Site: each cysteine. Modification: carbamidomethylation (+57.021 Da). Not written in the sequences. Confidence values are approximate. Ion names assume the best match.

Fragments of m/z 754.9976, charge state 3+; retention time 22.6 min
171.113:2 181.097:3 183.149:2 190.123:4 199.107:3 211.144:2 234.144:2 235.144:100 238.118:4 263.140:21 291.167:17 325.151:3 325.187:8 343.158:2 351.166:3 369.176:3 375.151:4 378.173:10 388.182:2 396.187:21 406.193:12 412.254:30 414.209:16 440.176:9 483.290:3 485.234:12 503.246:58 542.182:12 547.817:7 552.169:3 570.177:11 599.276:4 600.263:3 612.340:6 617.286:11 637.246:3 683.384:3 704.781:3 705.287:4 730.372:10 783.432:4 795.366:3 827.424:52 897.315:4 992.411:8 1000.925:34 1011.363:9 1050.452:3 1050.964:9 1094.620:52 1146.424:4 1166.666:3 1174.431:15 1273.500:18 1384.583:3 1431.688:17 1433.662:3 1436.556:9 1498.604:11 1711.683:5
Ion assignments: 235.144 is a2, 503.246 is y5, 827.424 is y8, 1000.925 is y18²⁺, 263.140 is b2, 1273.500 is b11, 291.167 is y3, 1431.688 is y13, 414.209 is y8²⁺, 485.234 is y5-H2O, 406.193 is y4, 617.286 is y6, 378.173 is b3, 730.372 is y7, 1436.556 is b12, 992.411 is y18-NH3²⁺, 325.187 is PLN internal, 599.276 is y6-H2O, 1050.452 is y19²⁺, 181.097 is PT-H2O internal, 600.263 is y6-NH3, 637.246 is b11²⁺, 199.107 is PT internal, 171.113 is PT-CO internal, 183.149 is PL-CO internal, 211.144 is PL internal, 234.144 is y2, 388.182 is y4-H2O
Matches:
  YVDDDSHPTENYPLNPN(+0.98)GSK 99%
Molecular formula: C97H139N25O38; Calculated monoisotopic mass: 2261.9713 Da; Error: -0.1 ppm; Matched intensity: 63%; Bond coverage: 12 of 19; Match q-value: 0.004; Source protein: Phosphoribosylformylglycinamidine synthase (NEZAVI_LOCUS4577, A0A9P0E857); Location: 1252-1271

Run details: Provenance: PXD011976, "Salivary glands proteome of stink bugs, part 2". Source species: Nezara viridula. Sample conditions: material: salivary glands; sex and stage: mature female; extract: soluble protein extract, trypsin digest. Proteins were proteolysed with trypsin. Tandem mass spectra were obtained on Q Exactive Plus.